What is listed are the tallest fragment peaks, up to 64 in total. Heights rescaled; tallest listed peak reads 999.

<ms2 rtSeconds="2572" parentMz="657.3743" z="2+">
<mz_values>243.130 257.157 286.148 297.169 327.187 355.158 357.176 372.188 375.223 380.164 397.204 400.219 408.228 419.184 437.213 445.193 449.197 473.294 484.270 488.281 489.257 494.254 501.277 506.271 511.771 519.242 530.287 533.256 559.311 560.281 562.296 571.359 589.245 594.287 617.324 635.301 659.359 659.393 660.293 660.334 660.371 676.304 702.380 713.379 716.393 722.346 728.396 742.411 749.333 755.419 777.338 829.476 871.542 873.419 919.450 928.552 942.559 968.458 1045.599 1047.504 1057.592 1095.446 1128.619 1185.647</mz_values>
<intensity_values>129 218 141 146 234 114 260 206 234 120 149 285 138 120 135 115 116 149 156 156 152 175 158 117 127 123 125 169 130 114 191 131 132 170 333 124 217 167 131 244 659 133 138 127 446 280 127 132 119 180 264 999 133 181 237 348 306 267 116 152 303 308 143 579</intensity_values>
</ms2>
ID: KGADILVEALER, probability 0.99
Modifications: none
Elemental formula: C57H100N16O19
Monoisotopic mass: 1312.7351 Da
Precursor mass error: -0.8 ppm
Intensity explained: 34%
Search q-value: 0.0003
Neutral mass: 1312.734 Da
Order taken from the database: A9-R12
Interpreted peaks: [(488.281, "y4"), (617.324, "y5"), (716.393, "y6"), (829.476, "y7"), (942.559, "y8"), (1057.592, "y9"), (1128.619, "y10"), (1185.647, "y11"), (257.157, "b3"), (372.188, "b4"), (286.148, "y2-H2O"), (400.219, "y3-NH3"), (355.158, "b4-NH3"), (357.176, "internal GADI")]

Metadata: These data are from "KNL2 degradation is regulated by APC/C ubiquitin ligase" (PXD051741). Sample organism: Arabidopsis thaliana. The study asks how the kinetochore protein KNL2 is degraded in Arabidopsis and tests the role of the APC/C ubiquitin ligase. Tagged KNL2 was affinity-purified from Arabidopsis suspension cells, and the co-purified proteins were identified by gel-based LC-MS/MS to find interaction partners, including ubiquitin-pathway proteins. Conditions of this sample: extract: IgG bead affinity purification, in-gel tryptic digest. The protein sample was treated with trypsin for digestion. MS instrument: maXis.